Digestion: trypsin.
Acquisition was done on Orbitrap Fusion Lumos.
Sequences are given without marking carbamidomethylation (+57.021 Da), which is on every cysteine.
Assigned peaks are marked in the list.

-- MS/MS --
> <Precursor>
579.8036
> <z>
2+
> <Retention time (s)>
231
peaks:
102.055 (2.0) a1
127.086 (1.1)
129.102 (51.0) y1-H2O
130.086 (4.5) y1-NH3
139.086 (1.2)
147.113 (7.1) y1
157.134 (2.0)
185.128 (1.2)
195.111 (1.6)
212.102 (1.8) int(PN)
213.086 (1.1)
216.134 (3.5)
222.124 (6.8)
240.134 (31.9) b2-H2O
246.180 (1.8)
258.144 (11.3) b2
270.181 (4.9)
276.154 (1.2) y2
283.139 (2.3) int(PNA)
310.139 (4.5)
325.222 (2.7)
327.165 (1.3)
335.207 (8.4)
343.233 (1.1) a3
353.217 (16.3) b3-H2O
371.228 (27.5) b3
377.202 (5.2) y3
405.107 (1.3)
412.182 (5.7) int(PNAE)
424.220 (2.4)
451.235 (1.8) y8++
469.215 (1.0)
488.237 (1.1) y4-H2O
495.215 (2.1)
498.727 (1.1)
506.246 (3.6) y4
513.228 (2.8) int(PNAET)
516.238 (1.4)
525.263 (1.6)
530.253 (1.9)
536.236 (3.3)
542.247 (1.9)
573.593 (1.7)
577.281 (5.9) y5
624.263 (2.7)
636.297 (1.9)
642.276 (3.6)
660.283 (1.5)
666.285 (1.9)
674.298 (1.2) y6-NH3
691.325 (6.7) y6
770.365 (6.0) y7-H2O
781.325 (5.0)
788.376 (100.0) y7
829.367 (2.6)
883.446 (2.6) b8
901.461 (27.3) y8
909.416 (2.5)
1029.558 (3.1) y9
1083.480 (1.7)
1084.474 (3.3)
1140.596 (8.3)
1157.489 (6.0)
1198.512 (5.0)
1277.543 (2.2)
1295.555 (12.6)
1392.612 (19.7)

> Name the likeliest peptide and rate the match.
EKLPNAETEK [firm, 99%]

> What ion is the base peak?
m/z 788.376: y7, the last 7 residues (PNAETEK), charge 1+.

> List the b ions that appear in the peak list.
b2, b3 and b8.

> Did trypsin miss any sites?
1 (after K2).